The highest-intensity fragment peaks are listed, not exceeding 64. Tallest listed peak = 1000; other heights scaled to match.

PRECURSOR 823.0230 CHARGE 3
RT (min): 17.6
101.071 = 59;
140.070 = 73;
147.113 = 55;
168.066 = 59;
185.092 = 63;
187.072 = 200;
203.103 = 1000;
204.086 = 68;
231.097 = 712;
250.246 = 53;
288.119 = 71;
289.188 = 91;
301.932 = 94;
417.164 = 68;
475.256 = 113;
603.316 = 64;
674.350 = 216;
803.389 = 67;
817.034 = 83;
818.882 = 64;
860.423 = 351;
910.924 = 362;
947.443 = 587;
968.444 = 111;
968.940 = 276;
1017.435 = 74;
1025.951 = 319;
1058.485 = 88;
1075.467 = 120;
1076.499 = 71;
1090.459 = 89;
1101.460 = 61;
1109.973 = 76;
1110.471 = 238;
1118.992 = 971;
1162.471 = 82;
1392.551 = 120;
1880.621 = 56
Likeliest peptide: TEGEDDGQRSSTEQSGEAQGEAAK
Chance of being right: 0.99
Molecular formula: C94H151N31O47
Theoretical neutral mass: 2466.0379 Da
Cleavages seen: 15 of 23
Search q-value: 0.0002
Source protein: cAMP-dependent protein kinase inhibitor alpha (Pkia, P63248)
Protein positions: 50-73
Neutral mass: 2466.047 Da
Peak labels: Imm-Q at 101.071, y1 at 147.113, int. EG at 187.072, a2 at 203.103, b2 at 231.097, b3 at 288.119, y3 at 289.188, b4 at 417.164, y5 at 475.256, y6 at 603.316, y7 at 674.350, y8 at 803.389, y9 at 860.423, y18 2+ at 910.924, y10 at 947.443, y19 2+ at 968.444, y20-NH3 2+ at 1017.435, y20 2+ at 1025.951, y11-NH3 at 1058.485, y21 2+ at 1090.459, y22-H2O 2+ at 1109.973, y22-NH3 2+ at 1110.471, y22 2+ at 1118.992, b11 at 1162.471, b13 at 1392.551

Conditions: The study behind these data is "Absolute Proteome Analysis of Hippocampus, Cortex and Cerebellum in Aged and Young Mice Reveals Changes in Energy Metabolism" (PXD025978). Origin (species): Mus musculus. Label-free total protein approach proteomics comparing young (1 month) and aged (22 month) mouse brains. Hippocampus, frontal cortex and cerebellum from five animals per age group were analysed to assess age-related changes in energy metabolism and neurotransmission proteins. Conditions of this sample: strain: C57BL/10J; extract: SDS lysate, MED FASP LysC and trypsin digest. The digest was prepared with trypsin. Mass spectrometer Q Exactive HF, fragmentation HCD.